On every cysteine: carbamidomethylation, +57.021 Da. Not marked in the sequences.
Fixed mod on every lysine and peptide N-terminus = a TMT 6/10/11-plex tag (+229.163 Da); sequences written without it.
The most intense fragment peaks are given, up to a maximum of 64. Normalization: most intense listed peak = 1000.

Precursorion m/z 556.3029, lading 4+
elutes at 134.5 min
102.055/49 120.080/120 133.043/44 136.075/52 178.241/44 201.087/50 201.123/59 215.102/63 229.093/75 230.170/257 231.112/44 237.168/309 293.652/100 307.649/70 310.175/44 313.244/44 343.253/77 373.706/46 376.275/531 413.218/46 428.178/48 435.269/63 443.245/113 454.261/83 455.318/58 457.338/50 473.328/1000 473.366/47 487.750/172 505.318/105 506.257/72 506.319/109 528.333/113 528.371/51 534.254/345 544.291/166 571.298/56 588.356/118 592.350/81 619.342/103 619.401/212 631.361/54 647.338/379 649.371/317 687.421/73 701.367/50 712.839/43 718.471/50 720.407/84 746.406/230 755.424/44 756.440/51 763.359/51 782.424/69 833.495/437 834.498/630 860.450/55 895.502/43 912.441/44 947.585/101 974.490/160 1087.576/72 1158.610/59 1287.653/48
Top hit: SGCIVNNLAEFTVDPK
Reliability: confident
Molecular formula: C92[13C]8H162N22[15N]2O30S | Theoretical neutral mass: 2221.1818 Da | Precursor error: +0.3 ppm | Intensity explained: 51% | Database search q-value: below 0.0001 | From protein: Calponin-homology (CH) domain-containing protein (FLNB, A0ABI7YC43) | Residues: 658-673 | Taxon: Felis catus
Labelled peaks:
102.055/49(E immonium) 120.080/120(F immonium) 133.043/44(C(cam) immonium) 136.075/52(unknown) 178.241/44(unknown) 201.087/50(int(AE)) 201.123/59(int(TV)) 215.102/63(int(VD)) 229.093/75(int(NN)) 230.170/257(tag ion) 231.112/44(unknown) 237.168/309(y2++) 293.652/100(unknown) 307.649/70(unknown) 310.175/44(unknown) 313.244/44(unknown) 343.253/77(unknown) 373.706/46(unknown) 376.275/531(y1) 413.218/46(unknown) 428.178/48(unknown) 435.269/63(unknown) 443.245/113(unknown) 454.261/83(unknown) 455.318/58(y2-H2O) 457.338/50(unknown) 473.328/1000(y2) 473.366/47(unknown) 487.750/172(unknown) 505.318/105(unknown) 506.257/72(a3) 506.319/109(unknown) 528.333/113(unknown) 528.371/51(unknown) 534.254/345(b3) 544.291/166(unknown) 571.298/56(unknown) 588.356/118(y3) 592.350/81(unknown) 619.342/103(a4) 619.401/212(unknown) 631.361/54(unknown) 647.338/379(b4) 649.371/317(unknown) 687.421/73(y4) 701.367/50(unknown) 712.839/43(unknown) 718.471/50(unknown) 720.407/84(unknown) 746.406/230(b5) 755.424/44(unknown) 756.440/51(unknown) 763.359/51(unknown) 782.424/69(unknown) 833.495/437(unknown) 834.498/630(unknown) 860.450/55(b6) 895.502/43(unknown) 912.441/44(unknown) 947.585/101(unknown) 974.490/160(b7) 1087.576/72(b8) 1158.610/59(b9) 1287.653/48(b10)

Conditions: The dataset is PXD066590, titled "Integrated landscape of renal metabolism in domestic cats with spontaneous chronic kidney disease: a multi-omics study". The biological source of the sample is Felis catus. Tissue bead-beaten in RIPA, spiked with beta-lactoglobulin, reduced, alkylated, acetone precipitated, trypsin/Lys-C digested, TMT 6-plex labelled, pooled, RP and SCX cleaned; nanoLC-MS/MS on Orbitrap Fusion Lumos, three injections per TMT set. Sample conditions: material: kidney medulla. The peptides result from digestion with trypsin. The instrument used was Orbitrap Fusion Lumos.